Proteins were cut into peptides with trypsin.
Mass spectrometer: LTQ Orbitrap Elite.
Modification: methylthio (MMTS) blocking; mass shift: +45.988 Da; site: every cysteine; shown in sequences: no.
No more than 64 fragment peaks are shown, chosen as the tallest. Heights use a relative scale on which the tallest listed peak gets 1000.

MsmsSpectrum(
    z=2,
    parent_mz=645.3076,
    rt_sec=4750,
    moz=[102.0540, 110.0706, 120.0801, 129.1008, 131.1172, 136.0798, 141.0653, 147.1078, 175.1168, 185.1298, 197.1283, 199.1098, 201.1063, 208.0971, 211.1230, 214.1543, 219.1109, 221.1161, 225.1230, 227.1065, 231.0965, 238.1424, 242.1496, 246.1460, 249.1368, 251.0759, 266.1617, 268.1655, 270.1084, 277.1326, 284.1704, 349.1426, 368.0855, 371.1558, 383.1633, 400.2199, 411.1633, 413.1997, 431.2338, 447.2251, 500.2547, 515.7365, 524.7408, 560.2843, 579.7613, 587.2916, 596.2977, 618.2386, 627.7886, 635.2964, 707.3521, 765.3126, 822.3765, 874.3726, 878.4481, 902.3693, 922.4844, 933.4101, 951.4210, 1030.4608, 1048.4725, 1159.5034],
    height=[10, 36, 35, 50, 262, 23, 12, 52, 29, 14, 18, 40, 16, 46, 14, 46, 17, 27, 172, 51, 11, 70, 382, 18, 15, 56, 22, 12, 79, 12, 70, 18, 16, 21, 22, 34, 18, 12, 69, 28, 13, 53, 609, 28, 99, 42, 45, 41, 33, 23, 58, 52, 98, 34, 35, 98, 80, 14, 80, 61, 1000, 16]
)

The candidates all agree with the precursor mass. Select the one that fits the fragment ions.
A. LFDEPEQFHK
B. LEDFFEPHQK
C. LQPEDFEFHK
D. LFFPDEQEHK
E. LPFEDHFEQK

Option: C; peptide: LQPEDFEFHK. Matches among the b and y ions: 2 for A, 0 for B, 9 for C, 1 for D and 0 for E.

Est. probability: 0.90
Interpreted peaks: [(102.0540, "immonium E"), (110.0706, "immonium H"), (120.0801, "immonium F"), (129.1008, "y1-H2O"), (214.1543, "a2"), (225.1230, "b2-NH3"), (242.1496, "b2"), (266.1617, "y2-H2O"), (284.1704, "y2"), (431.2338, "y3"), (515.7365, "y8-H2O^2+"), (524.7408, "y8^2+"), (560.2843, "y4"), (579.7613, "y9-H2O^2+"), (618.2386, "PEDFE internal"), (707.3521, "y5"), (765.3126, "PEDFEF internal"), (822.3765, "y6"), (933.4101, "y7-H2O"), (951.4210, "y7"), (1030.4608, "y8-H2O"), (1048.4725, "y8"), (1159.5034, "y9-NH3")]